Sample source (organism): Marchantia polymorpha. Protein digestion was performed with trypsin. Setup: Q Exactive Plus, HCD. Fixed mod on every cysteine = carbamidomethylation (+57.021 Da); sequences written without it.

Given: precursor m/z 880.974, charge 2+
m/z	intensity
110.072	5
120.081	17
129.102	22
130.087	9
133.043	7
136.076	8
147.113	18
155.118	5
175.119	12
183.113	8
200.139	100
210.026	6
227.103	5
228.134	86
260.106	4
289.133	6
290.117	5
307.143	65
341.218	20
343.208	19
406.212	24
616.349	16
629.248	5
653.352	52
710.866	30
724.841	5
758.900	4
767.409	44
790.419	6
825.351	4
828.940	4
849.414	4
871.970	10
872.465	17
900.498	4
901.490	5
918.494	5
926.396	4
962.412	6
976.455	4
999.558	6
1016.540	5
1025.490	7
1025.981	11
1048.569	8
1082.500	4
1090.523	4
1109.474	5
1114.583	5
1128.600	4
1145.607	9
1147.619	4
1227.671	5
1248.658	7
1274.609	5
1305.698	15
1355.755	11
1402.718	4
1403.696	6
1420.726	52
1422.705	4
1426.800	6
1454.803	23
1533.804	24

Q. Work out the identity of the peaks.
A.
  147.113 y1 +K
  307.143 y2 +C
  406.212 y3 +V
  616.349 y5 +PI
  901.490 y7 +RE
  1048.569 y8 +F
  1147.619 y9 +V
  1305.698 y11 +GT
  653.352 y11(2+)
  1420.726 y12 +N(+0.98)
  710.866 y12(2+)
  1533.804 y13 +L
  767.409 y13(2+)
  228.134 b2 +NI
  341.218 b3 +L
  1454.803 b13
  129.102 y1-H2O
  130.087 y1-NH3
  289.133 y2-H2O
  290.117 y2-NH3
  1402.718 y12-H2O
  1403.696 y12-NH3
  758.900 y13-NH3(2+)
  200.139 a2
  1426.800 a13
  871.970 precursor-H2O(2+)
  872.465 precursor-NH3(2+)
  227.103 int. EP
  260.106 int. VC
  120.081 imm. F
  133.043 imm. C(cam)

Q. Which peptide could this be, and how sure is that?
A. NILN(+0.98)GTVFREPIVCK
Estimated probability: 0.99

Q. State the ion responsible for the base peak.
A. Ion a2 is the peak at m/z 200.139: the first 2 residues (NI), charge 1+, minus CO.